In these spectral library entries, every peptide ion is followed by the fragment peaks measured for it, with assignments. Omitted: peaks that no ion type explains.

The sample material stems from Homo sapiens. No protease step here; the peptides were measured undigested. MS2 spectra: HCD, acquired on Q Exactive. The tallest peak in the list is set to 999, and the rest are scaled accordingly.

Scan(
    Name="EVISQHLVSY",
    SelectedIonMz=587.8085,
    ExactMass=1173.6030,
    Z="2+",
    m_z=np.array([136.075, 182.081, 187.108, 201.123, 211.108, 216.099, 223.155, 229.118, 251.102, 251.150, 266.125, 269.113, 324.191, 342.201, 350.218, 353.156, 379.208, 411.221, 466.240, 539.281, 618.326, 666.357, 676.340, 694.349, 728.371, 779.438, 789.423, 807.436, 815.405, 833.412, 888.493, 906.505, 946.498, 975.522]),
    height=np.array([280, 738, 53, 999, 173, 26, 35, 396, 49, 145, 27, 842, 58, 35, 65, 137, 40, 26, 299, 27, 89, 33, 209, 153, 23, 54, 287, 165, 30, 185, 163, 154, 202, 67]),
    assignment=["Y immonium", "y1", "internal-VS", "a2", "b2-H2O", "internal-SQ", "internal-HL-CO", "b2", "y2-H2O", "internal-HL", "internal-QH", "y2", "b3-H2O", "b3", "internal-HLV", "internal-SQH", "internal-QHL", "b4-H2O", "internal-ISQH", "b5-H2O", "y5", "a6", "b6-H2O", "b6", "y6-H2O", "a7", "b7-H2O", "b7", "y7-H2O", "y7", "b8-H2O", "b8", "y8", "b9-H2O"]
)
Match confidence: 99%

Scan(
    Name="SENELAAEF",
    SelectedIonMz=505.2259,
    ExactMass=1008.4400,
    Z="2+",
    m_z=np.array([115.086, 120.080, 143.081, 166.086, 173.092, 189.087, 201.087, 217.082, 226.082, 243.134, 244.093, 272.124, 277.118, 295.129, 331.125, 339.166, 357.176, 428.213, 442.157, 460.167, 555.241, 556.222, 573.251, 626.277, 627.262, 644.288, 697.315, 698.300, 715.324]),
    height=np.array([30, 914, 62, 999, 95, 74, 221, 86, 28, 34, 123, 49, 401, 44, 59, 31, 101, 53, 41, 119, 34, 27, 56, 47, 43, 88, 29, 36, 49]),
    assignment=["internal-AA-CO", "F immonium", "internal-AA", "y1", "internal-AE-CO", "a2", "internal-AE", "b2", "internal-EN-H2O", "internal-EL", "internal-EN", "internal-AAE", "y2-H2O", "y2", "b3", "internal-NEL-H2O", "internal-NEL", "internal-NELA", "b4-H2O", "b4", "b5-H2O", "b5-NH3", "b5", "b6-H2O", "b6-NH3", "b6", "b7-H2O", "b7-NH3", "b7"]
)
Match confidence: 99%

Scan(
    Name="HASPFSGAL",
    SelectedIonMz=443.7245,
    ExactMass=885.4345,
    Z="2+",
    m_z=np.array([110.071, 120.081, 132.102, 203.139, 209.103, 216.098, 296.135, 305.142, 314.148, 333.653, 393.187, 540.255, 591.310, 656.313, 666.298, 684.309, 727.350, 737.331, 755.345]),
    height=np.array([196, 358, 999, 238, 177, 69, 231, 514, 75, 237, 127, 123, 262, 70, 264, 670, 141, 128, 283]),
    assignment=["H immonium", "F immonium", "y1", "y2", "b2", "internal-SGA", "b3", "b6-H2O++", "b6++", "b7-H2O++", "b4", "b5", "y6", "a7", "b7-H2O", "b7", "a8", "b8-H2O", "b8"]
)
Match confidence: 99%

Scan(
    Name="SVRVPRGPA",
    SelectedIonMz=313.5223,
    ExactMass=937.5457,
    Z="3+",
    m_z=np.array([112.087, 159.113, 172.108, 187.107, 200.619, 249.145, 325.198, 343.209, 368.216, 376.730, 382.220, 400.230, 426.265, 442.277, 539.331, 596.349]),
    height=np.array([92, 646, 102, 108, 186, 170, 62, 145, 71, 999, 188, 719, 404, 301, 45, 50]),
    assignment=["R-NH3 immonium", "a2", "b3++", "b2", "y4++", "y5++", "b3-H2O", "b3", "b7-NH3++", "b7++", "y4-H2O", "y4", "y8++", "b4", "b5", "y6"]
)
Match confidence: 99%

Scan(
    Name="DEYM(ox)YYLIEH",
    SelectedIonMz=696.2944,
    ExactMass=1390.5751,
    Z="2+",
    m_z=np.array([156.076, 215.138, 217.082, 243.134, 245.076, 267.108, 277.154, 283.110, 285.119, 299.139, 311.105, 327.134, 390.129, 398.203, 408.139, 440.217, 474.168, 511.286, 519.281, 537.164, 542.261, 553.301, 555.175, 574.259, 587.252, 664.292, 674.349, 718.238, 817.301, 819.395, 837.413, 920.449, 984.446, 1083.513, 1147.511]),
    height=np.array([999, 35, 577, 42, 783, 389, 67, 59, 505, 37, 292, 116, 66, 358, 337, 152, 201, 291, 42, 68, 102, 37, 147, 93, 91, 124, 420, 56, 49, 32, 727, 177, 284, 91, 118]),
    assignment=["y1", "internal-IE-CO", "a2", "internal-IE", "b2", "y2-H2O", "internal-YL", "internal-YM(ox)-CO", "y2", "internal-YY-CO", "internal-YM(ox)", "internal-YY", "b3-H2O", "y3", "b3", "internal-YYL", "internal-YM(ox)Y", "y4", "internal-YLIE", "b4-H2O", "y8-CH4SO++", "internal-YYLI", "b4", "y8++", "internal-M(ox)YYL", "precursor-CH4SO++", "y5", "b5", "b6-CH4SO", "y6-H2O", "y6", "y7-CH4SO", "y7", "y8-CH4SO", "y8"]
)
Match confidence: 99%